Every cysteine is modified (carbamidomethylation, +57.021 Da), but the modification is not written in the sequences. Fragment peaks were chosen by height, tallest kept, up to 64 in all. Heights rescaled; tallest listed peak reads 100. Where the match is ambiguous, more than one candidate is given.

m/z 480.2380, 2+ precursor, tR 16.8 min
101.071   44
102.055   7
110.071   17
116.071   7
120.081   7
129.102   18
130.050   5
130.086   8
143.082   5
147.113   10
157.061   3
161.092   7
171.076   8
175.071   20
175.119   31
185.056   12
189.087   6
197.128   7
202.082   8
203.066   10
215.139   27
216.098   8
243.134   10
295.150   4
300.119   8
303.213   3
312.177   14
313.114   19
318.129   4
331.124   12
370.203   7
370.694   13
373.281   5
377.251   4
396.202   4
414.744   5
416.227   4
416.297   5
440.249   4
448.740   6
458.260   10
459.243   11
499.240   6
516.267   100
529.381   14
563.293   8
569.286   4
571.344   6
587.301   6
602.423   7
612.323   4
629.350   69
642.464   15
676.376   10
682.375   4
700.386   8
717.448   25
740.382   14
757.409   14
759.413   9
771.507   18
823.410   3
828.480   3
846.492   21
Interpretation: DSQLGFHR (confident)
Modified residues: none
Molecular formula: C41H62N14O13
Precursor error: -0.7 ppm
Intensity explained: 54%
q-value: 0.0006
From protein: RCC1-like G exchanging factor-like protein (RCC1L, Q96I51)
Residues: 139-146
Species: Homo sapiens
Residues the ladder does not order: D1-S2
Ions assigned: immonium Q 101.071, immonium H 110.071, immonium F 120.081, a_2 175.071, y_1 175.119, b_2-18 185.056, b_2 203.066, internal-SQ 216.098, y_2-17 295.150, y_2 312.177, b_3-18 313.114, b_3 331.124, y_6-17^2 370.694, y_3 459.243, y_4-17 499.240, y_4 516.267, y_5-17 612.323, y_5 629.350, y_6-17 740.382, y_6 757.409

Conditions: Organism(s): Homo sapiens. Sample details: material: right atrium biopsy; clinical group: mitral valve regurgitation; fraction: 11. The protein sample was treated with trypsin for digestion. Peptides were fragmented with HCD and the spectra were recorded on Q Exactive.